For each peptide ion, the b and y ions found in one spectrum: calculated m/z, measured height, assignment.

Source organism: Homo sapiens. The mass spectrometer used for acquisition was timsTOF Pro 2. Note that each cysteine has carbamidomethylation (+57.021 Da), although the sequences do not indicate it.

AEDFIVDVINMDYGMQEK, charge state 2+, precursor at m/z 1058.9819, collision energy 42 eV
316.114 58 b3
404.214 29 y3
463.182 39 b4
576.266 49 b5
592.276 56 y5
675.335 51 b6
755.339 14 y6
790.362 20 b7
870.366 15 y7
889.430 59 b8
1001.407 27 y8
1002.514 100 b9
1115.450 20 y9
1116.557 33 b10
1228.534 42 y10
1362.625 33 b12
1442.629 21 y12
1541.697 13 y13

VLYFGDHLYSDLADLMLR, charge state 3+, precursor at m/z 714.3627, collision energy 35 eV
532.328 55 y4
647.354 31 y5
655.806 23 b11(2+)
718.392 67 y6
723.874 9 y12(2+)
781.388 100 y13(2+)
809.898 64 y14(2+)
831.476 41 y7
883.433 96 y15(2+)
946.503 20 y8
964.964 97 y16(2+)
1021.506 34 y17(2+)
1033.535 36 y9
1108.546 46 b9
1196.598 69 y10
1309.682 64 y11

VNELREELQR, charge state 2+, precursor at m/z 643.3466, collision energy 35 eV
456.245 97 b4
612.346 72 b5
674.347 68 y5
830.448 100 y6
870.432 84 b7
1111.574 47 b9

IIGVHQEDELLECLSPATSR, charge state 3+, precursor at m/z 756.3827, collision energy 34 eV
227.175 24 b2
363.199 41 y3
446.221 89 y8(2+)
511.251 4 b9(2+)
520.324 39 b5
531.289 92 y5
567.793 56 b10(2+)
618.321 100 y6
624.335 26 b11(2+)
688.856 38 b12(2+)
731.405 48 y7
745.861 37 y13(2+)
891.435 29 y8
892.452 26 b8
1003.499 20 b18(2+)
1020.478 75 y9
1021.495 26 b9
1133.562 11 y10
1134.579 52 b10
1247.663 5 b11
1376.706 5 b12

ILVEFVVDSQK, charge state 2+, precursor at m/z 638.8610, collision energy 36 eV
477.230 26 y4
576.299 100 y5
602.355 48 b5
675.367 34 y6
822.436 43 y7
951.478 65 y8
1050.547 43 y9
1163.631 24 y10

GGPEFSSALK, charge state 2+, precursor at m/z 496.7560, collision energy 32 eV
341.146 93 b4
505.298 45 y5
652.366 100 y6
781.409 60 y7
878.462 55 y8

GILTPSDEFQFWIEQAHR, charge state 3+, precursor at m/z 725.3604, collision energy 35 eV
312.178 67 y2
383.215 62 y3
511.274 9 y4
569.329 54 b6
640.316 57 y5
753.400 50 y6
895.418 100 y14(2+)
939.480 38 y7
1086.548 19 y8
1214.607 21 y9